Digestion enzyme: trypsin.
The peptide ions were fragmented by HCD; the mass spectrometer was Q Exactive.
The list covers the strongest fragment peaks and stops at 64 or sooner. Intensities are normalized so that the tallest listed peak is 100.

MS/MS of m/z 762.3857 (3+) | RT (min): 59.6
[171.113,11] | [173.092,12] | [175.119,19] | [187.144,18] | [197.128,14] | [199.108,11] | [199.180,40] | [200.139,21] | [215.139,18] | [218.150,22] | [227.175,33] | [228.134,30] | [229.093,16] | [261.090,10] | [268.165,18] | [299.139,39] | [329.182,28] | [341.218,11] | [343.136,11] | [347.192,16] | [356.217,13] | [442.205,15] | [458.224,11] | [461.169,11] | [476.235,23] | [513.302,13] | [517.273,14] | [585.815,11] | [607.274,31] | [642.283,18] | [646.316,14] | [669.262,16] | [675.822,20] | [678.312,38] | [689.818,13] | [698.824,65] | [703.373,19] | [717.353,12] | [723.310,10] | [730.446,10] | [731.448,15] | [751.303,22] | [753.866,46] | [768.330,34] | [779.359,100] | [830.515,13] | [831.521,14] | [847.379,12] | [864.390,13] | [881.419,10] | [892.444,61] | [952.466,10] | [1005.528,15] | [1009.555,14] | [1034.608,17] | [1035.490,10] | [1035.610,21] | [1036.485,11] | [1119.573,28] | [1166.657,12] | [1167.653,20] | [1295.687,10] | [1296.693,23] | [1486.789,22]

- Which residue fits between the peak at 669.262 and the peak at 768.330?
  A residue mass of 99.068, that of valine (V), matches the observed gap of 99.068.

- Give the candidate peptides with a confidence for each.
  YYNNNVIATLNLLTAMEEAK [0.99]

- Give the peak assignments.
  m/z 173.092: int. AT
m/z 187.144: int. TL-28
m/z 197.128: int. TL-18
m/z 199.180: int. LL-28
m/z 200.139: y2-18
m/z 215.139: int. TL
m/z 218.150: y2
m/z 227.175: int. LL
m/z 228.134: int. LN
m/z 229.093: int. NN
m/z 261.090: int. ME
m/z 299.139: a2
m/z 329.182: y3-18
m/z 341.218: int. LNL
m/z 343.136: int. NNN
m/z 347.192: y3
m/z 442.205: int. NNNV
m/z 458.224: y4-18
m/z 461.169: int. AMEE
m/z 476.235: y4
m/z 607.274: y5
m/z 669.262: b5
m/z 678.312: y6
m/z 751.303: b6-17
m/z 768.330: b6
m/z 779.359: y7
m/z 864.390: b7-17
m/z 881.419: b7
m/z 892.444: y8
m/z 1005.528: y9
m/z 1035.490: b9-18
m/z 1036.485: b9-18 13C
m/z 1119.573: y10